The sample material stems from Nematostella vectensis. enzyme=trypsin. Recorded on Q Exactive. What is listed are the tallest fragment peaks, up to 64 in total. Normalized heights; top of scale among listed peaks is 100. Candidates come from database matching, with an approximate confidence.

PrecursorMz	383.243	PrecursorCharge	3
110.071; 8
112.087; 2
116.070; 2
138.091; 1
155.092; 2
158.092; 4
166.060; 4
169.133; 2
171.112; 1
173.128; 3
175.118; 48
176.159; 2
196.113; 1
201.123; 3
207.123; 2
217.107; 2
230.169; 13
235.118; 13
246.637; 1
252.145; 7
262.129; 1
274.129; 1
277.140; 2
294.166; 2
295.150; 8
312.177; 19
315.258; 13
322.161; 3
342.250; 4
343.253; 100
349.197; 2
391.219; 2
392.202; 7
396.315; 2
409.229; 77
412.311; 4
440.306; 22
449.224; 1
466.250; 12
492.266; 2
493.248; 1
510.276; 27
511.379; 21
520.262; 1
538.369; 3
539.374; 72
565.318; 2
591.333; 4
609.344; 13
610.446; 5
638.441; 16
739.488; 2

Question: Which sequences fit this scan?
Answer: [+229.1629]-LPVVTPHR
ID confidence: 99%

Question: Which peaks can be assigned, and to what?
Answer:
- b1, 343.253
- y3, 409.229
- b3, 539.374
- y1, 175.118
- y4, 510.276
- b2, 440.306
- a3, 511.379
- y2, 312.177
- b4, 638.441
- y5, 609.344
- internal-PH, 235.118
- tag ion, 230.169
- a1, 315.258
- y2-NH3, 295.150
- immonium H, 110.071
- y3-NH3, 392.202
- a4, 610.446
- y1-NH3, 158.092
- y5-H2O, 591.333
- a2, 412.311
- internal-VT, 201.123
- internal-VT-CO, 173.128
- internal-PH-CO, 207.123
- y3-H2O, 391.219
- immonium R-NH3, 112.087
- y4-H2O, 492.266
- b5, 739.488
- y2-H2O, 294.166
- y4-H2O 2+, 246.637
- y4-NH3, 493.248

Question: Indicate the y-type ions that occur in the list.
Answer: y1, y2, y3, y4 and y5.

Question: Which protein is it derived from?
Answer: 26S proteasome regulatory subunit 4 (NEMVEDRAFT_v1g176351, A7T284), residues 50 to 57.

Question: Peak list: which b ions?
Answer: b1, b2, b3, b4 and b5.